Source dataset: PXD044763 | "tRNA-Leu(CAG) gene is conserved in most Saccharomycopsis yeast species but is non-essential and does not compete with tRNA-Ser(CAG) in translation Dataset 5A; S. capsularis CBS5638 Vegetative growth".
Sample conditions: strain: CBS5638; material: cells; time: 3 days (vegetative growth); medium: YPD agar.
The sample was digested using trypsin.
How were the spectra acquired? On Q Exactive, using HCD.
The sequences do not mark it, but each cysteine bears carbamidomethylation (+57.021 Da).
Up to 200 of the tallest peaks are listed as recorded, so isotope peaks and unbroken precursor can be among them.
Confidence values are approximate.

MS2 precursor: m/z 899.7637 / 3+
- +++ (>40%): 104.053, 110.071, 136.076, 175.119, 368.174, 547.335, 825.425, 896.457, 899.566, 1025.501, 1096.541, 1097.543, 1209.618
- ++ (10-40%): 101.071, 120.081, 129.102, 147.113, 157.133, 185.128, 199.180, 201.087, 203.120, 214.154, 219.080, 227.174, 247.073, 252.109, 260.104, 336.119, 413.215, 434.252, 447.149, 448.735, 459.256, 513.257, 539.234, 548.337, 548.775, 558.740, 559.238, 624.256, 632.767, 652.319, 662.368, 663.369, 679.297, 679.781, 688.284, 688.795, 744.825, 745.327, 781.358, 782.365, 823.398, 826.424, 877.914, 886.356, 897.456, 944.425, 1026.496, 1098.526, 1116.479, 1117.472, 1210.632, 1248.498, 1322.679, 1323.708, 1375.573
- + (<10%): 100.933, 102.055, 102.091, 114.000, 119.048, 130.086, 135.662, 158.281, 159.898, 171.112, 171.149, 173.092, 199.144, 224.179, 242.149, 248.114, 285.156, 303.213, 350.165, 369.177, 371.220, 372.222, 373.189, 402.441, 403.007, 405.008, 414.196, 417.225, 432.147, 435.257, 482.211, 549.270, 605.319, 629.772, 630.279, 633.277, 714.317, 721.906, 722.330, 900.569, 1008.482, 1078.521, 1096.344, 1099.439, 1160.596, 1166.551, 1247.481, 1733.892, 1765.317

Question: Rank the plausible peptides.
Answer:
1. MVHNGIEYGDMQLIAEAYDIMKR (99%)

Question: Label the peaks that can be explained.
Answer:
101.07: imm(Q)
102.06: imm(E)
104.05: imm(M)
110.07: imm(H)
136.08: imm(Y)
157.13: int. IA-CO
171.11: int. GI
173.09: int. AE-CO
175.12: y1
185.13: int. IA
199.18: int. LI-CO
201.09: int. AE
203.12: a2
214.15: int. QL-CO
219.08: int. DM-CO
227.17: int. LI
242.15: int. QL
247.07: int. DM
252.11: int. HN
260.10: int. MQ
285.16: int. NGI
303.21: y2
336.12: int. YGD
350.17: b3-H2O
368.17: b3
369.18: b3 iso1
373.19: int. MQL
413.22: y6++
414.20: int. NGIE
417.23: y3-NH3
434.25: y3
435.26: y3 iso1
448.74: y7++
482.21: b4
513.26: y8++
539.23: b5
547.34: y4
548.34: y4 iso1
548.78: y9++
558.74: b10++
559.24: b10++ iso1
605.32: y10++
624.26: b11++
652.32: b6
662.37: y5
663.37: y5 iso1
679.78: b12-NH3++
688.28: b12++
744.83: b13++
745.33: b13++ iso1
781.36: b7
782.37: b7 iso1
825.43: y6
826.42: y6 iso1
896.46: y7
897.46: y7 iso1
944.43: b8
1008.48: y8-NH3
1025.50: y8
1026.50: y8 iso1
1078.52: y9-H2O
1096.54: y9
1097.54: y9 iso1
1099.44: b10-NH3
1116.48: b10
1209.62: y10
1210.63: y10 iso1
1375.57: b12

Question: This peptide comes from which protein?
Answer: 6-phosphogluconate dehydrogenase, decarboxylating (DASC09_037920, A0AAV5QPG0, Saccharomycopsis crataegensis), residues 186 to 208.